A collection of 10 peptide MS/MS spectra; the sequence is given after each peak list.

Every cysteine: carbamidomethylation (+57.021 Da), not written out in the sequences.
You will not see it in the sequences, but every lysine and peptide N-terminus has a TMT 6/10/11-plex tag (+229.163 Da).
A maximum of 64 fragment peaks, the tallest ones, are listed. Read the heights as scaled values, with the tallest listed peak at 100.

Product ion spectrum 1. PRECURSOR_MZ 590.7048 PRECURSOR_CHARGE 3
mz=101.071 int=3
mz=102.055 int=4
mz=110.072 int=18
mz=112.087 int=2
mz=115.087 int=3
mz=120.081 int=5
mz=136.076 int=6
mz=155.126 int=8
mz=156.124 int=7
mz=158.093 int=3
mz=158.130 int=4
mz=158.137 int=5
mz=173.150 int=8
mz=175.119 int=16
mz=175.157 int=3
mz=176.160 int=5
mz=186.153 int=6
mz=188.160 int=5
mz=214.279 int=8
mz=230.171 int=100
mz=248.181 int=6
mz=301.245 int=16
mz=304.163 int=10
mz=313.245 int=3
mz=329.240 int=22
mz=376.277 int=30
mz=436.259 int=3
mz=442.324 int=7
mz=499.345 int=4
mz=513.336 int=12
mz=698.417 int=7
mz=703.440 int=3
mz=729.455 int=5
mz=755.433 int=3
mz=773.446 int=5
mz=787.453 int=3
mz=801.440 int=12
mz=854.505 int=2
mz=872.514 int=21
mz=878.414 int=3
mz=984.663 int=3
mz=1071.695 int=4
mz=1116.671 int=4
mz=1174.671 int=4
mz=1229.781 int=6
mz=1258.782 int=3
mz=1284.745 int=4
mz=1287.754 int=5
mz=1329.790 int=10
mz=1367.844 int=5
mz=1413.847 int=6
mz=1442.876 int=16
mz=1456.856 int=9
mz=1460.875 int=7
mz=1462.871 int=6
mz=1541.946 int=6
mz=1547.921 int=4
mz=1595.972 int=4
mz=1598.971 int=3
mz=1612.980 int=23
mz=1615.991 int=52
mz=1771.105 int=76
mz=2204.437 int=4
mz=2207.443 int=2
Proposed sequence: VIGAGKSWHK
Assignment confidence: secure
Peak identities:
  376.277 y1
  513.336 y2
  329.240 b1
  442.324 b2
  499.345 b3
  984.663 b6
  1071.695 b7
  301.245 a1
  110.072 Imm-H
  230.171 tag ion

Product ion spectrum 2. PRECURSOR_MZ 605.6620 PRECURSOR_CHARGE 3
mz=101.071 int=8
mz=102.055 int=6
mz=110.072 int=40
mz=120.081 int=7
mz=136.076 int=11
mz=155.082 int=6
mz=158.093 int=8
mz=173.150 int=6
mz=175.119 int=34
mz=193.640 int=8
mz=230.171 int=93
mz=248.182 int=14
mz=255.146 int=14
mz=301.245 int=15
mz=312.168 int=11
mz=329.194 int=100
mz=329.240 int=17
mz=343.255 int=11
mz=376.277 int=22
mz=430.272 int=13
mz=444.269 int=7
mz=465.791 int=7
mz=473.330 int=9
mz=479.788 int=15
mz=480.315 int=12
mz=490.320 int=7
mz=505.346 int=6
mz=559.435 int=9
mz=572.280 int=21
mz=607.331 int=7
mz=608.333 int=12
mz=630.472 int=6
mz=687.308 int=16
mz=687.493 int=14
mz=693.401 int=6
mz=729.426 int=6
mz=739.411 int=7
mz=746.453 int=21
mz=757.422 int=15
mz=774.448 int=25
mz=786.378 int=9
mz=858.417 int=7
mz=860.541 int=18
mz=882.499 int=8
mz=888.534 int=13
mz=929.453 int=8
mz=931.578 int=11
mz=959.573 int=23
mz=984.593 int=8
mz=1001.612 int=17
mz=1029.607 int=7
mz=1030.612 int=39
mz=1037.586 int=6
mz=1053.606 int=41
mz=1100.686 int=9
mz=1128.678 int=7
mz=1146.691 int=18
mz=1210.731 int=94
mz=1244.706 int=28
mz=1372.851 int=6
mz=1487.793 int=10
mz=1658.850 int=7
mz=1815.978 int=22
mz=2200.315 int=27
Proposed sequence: RFPGSLAAVDQDGPR
Assignment confidence: secure
Peak identities:
  175.119 y1
  329.194 y3
  572.280 y5
  687.308 y6
  786.378 y7
  193.640 b1^2
  774.448 b5
  444.269 b6^2
  479.788 b7^2
  1029.607 b8
  1128.678 b9
  158.093 y1-17
  255.146 y2-17
  312.168 y3-17
  757.422 b5-17
  505.346 a2
  746.453 a5
  1001.612 a8
  1100.686 a9
  101.071 Imm-Q
  120.081 Imm-F
  230.171 tag ion

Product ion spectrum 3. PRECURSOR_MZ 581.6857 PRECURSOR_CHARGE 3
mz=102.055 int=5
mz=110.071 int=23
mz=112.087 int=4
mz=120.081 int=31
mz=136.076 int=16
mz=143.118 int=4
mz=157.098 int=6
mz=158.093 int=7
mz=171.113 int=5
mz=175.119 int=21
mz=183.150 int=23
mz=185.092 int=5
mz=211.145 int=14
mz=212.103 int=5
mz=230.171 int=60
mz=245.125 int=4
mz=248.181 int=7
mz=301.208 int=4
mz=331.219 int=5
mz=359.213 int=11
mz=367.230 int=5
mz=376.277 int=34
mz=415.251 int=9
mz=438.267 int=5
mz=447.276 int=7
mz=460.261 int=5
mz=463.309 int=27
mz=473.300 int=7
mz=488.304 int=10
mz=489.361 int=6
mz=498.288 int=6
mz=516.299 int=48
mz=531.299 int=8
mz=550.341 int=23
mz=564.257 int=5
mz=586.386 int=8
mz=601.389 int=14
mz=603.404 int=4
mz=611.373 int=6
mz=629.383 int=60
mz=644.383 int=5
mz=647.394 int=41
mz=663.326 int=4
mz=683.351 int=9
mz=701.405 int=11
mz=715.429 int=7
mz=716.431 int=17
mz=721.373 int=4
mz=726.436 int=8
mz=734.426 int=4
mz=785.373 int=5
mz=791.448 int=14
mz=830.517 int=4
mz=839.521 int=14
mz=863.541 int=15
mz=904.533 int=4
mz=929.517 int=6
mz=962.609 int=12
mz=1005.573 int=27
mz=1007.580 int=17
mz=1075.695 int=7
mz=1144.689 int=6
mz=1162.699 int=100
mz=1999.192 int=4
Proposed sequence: ANTIPIIGSPSSK
Assignment confidence: secure
Peak identities:
  376.277 y1
  463.309 y2
  550.341 y3
  647.394 y4
  734.426 y5
  791.448 y6
  904.533 y7
  301.208 b1
  415.251 b2
  516.299 b3
  629.383 b4
  726.436 b5
  839.521 b6
  498.288 b3-18
  611.373 b4-18
  488.304 a3
  601.389 a4
  230.171 tag ion

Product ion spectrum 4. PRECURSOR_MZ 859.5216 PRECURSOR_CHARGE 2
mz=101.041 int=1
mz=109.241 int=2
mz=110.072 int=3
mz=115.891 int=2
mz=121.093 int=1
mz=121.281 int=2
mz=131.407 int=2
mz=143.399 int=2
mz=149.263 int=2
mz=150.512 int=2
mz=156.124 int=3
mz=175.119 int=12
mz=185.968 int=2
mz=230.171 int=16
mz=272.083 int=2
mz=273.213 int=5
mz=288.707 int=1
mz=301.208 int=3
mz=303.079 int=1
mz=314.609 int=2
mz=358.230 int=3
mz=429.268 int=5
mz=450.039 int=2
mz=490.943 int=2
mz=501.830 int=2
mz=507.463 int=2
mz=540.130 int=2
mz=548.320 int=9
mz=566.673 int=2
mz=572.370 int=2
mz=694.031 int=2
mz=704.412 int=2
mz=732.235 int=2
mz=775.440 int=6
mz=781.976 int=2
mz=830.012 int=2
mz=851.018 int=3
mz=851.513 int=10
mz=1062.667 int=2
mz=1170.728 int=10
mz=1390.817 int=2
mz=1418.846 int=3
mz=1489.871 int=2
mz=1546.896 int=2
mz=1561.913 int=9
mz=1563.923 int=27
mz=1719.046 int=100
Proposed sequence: AGAVEKGVPLYR
Assignment confidence: secure
Peak identities:
  175.119 y1
  548.320 y4
  704.412 y6
  301.208 b1
  358.230 b2
  429.268 b3
  1170.728 b8
  273.213 a1
  851.018 precursor-17^2
  230.171 tag ion

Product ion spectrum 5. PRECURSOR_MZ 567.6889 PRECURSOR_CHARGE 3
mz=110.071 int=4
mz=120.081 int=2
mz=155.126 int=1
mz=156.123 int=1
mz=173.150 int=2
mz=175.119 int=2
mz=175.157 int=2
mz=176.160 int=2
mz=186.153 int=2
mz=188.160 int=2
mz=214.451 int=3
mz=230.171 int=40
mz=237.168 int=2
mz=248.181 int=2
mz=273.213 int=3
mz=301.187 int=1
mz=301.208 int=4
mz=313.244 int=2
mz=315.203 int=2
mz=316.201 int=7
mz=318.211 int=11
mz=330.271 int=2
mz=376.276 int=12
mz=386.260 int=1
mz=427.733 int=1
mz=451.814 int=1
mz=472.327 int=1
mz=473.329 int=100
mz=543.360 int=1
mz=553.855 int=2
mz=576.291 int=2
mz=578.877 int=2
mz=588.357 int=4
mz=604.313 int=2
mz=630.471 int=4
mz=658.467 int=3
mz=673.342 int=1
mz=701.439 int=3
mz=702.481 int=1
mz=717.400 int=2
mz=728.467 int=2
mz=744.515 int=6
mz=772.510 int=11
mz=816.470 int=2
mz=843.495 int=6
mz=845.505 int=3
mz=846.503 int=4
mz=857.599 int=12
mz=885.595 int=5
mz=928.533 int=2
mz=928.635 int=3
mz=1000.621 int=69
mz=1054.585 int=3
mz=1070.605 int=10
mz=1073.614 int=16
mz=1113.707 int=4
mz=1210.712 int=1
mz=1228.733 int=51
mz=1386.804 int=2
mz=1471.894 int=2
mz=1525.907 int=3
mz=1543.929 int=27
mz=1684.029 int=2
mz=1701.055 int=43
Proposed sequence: AKNLDIDPK
Assignment confidence: secure
Peak identities:
  376.276 y1
  473.329 y2
  237.168 y2^2
  588.357 y3
  701.439 y4
  816.470 y5
  301.208 b1
  658.467 b2
  772.510 b3
  885.595 b4
  1000.621 b5
  1113.707 b6
  1228.733 b7
  1210.712 b7-18
  273.213 a1
  630.471 a2
  744.515 a3
  857.599 a4
  1701.055 precursor
  230.171 tag ion

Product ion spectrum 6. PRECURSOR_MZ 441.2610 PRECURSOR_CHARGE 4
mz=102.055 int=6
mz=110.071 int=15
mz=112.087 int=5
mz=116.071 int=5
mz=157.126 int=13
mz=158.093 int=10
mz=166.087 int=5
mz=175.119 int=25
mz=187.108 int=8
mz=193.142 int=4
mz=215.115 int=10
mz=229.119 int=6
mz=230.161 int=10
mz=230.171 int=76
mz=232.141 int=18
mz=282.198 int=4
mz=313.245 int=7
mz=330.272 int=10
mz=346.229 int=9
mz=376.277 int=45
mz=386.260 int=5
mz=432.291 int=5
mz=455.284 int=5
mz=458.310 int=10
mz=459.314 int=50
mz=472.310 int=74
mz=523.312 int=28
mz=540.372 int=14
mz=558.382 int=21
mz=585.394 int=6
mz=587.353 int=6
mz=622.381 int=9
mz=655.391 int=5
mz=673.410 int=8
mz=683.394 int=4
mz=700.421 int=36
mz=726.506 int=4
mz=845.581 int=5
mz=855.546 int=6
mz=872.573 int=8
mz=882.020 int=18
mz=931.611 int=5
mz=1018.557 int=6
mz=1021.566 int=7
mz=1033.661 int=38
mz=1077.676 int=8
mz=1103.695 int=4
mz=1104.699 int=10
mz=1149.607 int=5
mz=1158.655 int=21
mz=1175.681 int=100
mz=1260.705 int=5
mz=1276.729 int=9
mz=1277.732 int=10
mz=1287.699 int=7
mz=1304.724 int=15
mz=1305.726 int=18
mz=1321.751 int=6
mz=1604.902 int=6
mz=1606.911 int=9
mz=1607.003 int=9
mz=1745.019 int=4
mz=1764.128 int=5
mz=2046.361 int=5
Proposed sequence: RKESTDEILGR
Assignment confidence: secure
Peak identities:
  175.119 y1
  232.141 y2
  458.310 y4
  587.353 y5
  872.573 b3
  1175.681 b6
  1304.724 b7
  158.093 y1-17
  215.115 y2-17
  726.506 b2-17
  855.546 b3-17
  1158.655 b6-17
  1287.699 b7-17
  1276.729 a7
  102.055 Imm-E
  112.087 Imm-R-17
  230.171 tag ion
  1277.732 a7 isotope
  1305.726 b7 isotope

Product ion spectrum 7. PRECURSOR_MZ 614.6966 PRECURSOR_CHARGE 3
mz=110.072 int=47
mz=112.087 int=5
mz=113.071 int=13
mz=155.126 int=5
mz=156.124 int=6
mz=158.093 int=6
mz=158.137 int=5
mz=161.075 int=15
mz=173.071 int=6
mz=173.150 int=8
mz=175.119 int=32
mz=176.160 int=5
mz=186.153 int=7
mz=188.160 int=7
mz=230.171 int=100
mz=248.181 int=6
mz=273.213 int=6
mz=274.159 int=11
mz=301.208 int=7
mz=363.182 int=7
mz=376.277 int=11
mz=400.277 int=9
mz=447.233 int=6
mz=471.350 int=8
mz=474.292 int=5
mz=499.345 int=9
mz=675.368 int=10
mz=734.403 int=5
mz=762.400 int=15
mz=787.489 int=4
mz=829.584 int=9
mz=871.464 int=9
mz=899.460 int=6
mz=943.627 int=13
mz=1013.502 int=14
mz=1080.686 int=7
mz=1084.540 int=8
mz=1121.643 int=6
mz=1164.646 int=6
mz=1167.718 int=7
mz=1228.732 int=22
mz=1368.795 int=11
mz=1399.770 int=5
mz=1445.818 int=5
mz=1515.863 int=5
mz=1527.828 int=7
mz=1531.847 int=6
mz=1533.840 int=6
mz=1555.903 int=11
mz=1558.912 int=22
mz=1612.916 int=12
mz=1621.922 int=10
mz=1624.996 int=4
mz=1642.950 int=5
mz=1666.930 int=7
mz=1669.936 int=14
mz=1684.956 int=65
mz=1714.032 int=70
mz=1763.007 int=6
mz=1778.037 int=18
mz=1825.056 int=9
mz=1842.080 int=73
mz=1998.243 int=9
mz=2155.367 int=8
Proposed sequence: PFSNSHNALKLR
Assignment confidence: secure
Peak identities:
  175.119 y1
  829.584 y5
  943.627 y6
  1080.686 y7
  1167.718 y8
  1368.795 y10
  1515.863 y11
  474.292 b2
  675.368 b4
  762.400 b5
  899.460 b6
  1013.502 b7
  1084.540 b8
  158.093 y1-17
  734.403 a5
  871.464 a6
  1842.080 precursor
  110.072 Imm-H
  112.087 Imm-R-17
  230.171 tag ion

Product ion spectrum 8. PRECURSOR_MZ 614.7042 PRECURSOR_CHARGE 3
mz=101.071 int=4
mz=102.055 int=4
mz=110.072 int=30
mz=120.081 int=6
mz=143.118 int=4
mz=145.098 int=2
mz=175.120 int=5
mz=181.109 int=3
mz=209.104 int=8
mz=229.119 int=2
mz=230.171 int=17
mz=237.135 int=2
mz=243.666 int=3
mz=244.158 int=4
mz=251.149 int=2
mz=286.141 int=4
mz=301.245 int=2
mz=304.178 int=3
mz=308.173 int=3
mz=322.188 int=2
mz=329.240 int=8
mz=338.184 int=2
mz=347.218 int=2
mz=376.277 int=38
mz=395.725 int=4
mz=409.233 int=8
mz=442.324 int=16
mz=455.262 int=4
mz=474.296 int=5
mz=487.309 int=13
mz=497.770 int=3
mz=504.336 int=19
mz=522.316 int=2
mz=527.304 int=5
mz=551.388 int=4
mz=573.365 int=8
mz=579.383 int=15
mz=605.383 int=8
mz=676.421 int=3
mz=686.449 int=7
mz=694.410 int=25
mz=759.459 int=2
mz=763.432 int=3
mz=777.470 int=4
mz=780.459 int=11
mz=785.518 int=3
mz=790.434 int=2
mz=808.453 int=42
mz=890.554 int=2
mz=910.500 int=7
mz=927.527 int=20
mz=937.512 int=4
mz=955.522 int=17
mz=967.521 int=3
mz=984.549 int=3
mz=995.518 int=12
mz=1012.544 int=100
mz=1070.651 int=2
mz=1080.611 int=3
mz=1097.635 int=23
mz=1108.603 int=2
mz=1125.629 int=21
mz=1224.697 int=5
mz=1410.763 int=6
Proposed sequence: MLVLVLGDLHIPHR
Assignment confidence: probable
Peak identities:
  175.120 y1
  409.233 y3
  522.316 y4
  474.296 b2
  573.365 b3
  686.449 b4
  785.518 b5
  1070.651 b8
  110.072 Imm-H
  230.171 tag ion

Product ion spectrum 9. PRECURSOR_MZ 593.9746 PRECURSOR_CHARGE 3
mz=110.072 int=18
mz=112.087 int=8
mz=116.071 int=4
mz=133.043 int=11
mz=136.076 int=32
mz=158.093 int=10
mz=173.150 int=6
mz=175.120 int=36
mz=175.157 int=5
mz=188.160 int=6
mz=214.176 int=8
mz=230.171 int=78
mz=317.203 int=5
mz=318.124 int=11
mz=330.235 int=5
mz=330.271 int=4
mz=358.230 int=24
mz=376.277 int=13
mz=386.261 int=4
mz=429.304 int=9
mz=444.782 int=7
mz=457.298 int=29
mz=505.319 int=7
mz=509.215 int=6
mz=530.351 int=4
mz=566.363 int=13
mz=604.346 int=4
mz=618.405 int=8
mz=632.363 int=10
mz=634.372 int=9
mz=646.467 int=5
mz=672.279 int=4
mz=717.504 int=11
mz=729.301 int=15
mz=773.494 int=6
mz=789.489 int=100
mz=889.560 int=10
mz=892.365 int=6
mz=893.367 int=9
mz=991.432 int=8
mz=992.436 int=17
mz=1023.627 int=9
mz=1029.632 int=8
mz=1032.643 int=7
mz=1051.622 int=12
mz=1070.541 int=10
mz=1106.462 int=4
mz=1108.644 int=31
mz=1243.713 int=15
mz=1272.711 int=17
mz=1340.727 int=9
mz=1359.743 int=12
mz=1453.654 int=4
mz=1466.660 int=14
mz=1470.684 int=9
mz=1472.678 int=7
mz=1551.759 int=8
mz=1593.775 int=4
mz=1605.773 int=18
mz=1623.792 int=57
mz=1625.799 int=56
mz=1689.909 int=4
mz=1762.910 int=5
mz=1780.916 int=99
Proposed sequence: SKDVYGYSSCR
Assignment confidence: secure
Peak identities:
  175.120 y1
  509.215 y4
  672.279 y5
  729.301 y6
  892.365 y7
  991.432 y8
  1106.462 y9
  317.203 b1
  789.489 b3
  444.782 b4^2
  1051.622 b5
  1108.644 b6
  158.093 y1-17
  318.124 y2-17
  1340.727 b8-18
  646.467 a2
  1023.627 a5
  112.087 Imm-R-17
  133.043 Imm-C(cam)
  136.076 Imm-Y
  230.171 tag ion

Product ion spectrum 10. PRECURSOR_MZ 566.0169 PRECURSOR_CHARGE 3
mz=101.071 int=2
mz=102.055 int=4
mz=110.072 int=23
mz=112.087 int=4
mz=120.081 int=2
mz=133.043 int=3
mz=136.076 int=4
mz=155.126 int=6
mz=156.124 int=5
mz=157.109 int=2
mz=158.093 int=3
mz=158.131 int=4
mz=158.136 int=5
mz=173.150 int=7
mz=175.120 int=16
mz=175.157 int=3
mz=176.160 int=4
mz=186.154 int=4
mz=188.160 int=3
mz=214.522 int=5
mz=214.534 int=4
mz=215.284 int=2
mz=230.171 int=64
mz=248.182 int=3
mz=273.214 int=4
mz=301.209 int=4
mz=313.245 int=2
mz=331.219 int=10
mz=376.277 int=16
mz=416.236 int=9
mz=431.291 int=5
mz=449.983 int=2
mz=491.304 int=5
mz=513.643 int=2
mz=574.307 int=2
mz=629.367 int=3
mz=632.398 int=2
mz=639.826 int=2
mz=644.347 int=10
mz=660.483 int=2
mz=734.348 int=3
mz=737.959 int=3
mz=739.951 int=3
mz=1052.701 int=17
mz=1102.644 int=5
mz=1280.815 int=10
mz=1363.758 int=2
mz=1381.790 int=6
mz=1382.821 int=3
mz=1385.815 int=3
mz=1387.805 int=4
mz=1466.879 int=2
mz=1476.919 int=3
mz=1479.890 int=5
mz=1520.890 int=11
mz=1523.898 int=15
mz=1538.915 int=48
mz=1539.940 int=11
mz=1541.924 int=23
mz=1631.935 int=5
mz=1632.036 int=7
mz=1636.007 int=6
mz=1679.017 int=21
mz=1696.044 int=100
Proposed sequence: ADIDKKYR
Assignment confidence: probable
Peak identities:
  175.120 y1
  1052.701 y4
  1280.815 y6
  301.209 b1
  416.236 b2
  644.347 b4
  157.109 y1-18
  158.093 y1-17
  632.398 y6-17^2
  273.214 a1
  1696.044 precursor
  112.087 Imm-R-17
  136.076 Imm-Y
  230.171 tag ion

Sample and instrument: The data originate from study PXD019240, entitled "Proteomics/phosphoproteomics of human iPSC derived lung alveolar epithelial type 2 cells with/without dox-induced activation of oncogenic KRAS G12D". The sample was taken from Homo sapiens. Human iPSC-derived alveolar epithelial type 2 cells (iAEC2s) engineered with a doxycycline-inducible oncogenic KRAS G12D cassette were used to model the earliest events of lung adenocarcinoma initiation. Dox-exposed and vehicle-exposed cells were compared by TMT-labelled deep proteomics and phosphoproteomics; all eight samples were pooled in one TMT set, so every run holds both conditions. Protein digestion was performed with trypsin. Source instrument: Q Exactive HF-X. Where isotope peaks gave a fragment's charge, it was converted to its singly charged m/z.